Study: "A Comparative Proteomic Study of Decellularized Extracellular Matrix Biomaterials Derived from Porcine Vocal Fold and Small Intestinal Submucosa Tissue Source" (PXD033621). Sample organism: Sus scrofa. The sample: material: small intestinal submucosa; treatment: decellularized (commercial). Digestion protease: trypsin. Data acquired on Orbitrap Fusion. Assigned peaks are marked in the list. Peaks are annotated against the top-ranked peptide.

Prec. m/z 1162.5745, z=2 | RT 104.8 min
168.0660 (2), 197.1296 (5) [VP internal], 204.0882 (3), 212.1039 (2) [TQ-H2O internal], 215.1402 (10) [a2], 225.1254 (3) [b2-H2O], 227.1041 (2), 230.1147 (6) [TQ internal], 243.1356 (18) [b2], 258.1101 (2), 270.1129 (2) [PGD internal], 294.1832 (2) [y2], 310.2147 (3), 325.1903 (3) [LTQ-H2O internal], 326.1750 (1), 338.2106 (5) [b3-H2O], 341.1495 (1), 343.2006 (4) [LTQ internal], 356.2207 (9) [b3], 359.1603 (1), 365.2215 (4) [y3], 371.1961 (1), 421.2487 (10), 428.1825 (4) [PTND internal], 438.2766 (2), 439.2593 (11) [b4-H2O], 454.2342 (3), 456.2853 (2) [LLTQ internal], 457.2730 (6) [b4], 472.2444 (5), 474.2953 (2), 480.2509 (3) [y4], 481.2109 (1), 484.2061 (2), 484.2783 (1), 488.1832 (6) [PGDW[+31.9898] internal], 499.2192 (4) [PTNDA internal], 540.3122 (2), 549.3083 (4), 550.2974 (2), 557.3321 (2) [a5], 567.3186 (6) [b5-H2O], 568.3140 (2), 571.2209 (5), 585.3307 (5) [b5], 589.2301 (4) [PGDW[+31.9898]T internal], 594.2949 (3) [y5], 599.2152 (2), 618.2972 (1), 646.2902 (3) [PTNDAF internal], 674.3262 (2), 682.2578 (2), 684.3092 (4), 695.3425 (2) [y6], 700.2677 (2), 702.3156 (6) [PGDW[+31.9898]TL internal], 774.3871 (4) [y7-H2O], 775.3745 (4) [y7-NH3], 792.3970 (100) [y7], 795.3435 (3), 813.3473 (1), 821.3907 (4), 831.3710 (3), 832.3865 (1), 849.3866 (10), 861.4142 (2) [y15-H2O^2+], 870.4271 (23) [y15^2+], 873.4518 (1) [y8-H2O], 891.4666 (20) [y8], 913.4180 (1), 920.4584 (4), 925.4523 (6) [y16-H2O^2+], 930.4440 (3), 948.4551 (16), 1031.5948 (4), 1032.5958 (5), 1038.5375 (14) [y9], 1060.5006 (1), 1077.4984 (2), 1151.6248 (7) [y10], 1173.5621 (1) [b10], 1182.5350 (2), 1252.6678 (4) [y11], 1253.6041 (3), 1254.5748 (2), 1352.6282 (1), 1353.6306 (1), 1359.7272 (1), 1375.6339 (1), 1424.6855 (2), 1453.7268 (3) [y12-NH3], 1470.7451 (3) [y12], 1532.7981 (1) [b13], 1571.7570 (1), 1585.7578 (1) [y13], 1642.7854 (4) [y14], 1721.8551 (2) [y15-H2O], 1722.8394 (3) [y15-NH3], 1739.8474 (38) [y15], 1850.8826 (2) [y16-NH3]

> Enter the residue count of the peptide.
Number of residues: 20.

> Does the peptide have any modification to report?
Yes, the peptide has dioxidation on W9.

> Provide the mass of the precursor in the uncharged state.
Applying (m/z − 1.00728) × 2 yields 2323.134 Da.

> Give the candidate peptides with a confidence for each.
* ELLTQPGDW[+31.9898]TLFVPTNDAFK - 0.90

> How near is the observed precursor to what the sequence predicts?
The computed m/z is 1162.5759; the error is therefore -1.2 ppm.

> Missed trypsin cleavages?
The peptide contains none.

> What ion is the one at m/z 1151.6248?
That's y10 at m/z 1151.6248, in other words the last 10 residues (LFVPTNDAFK), charge 1+.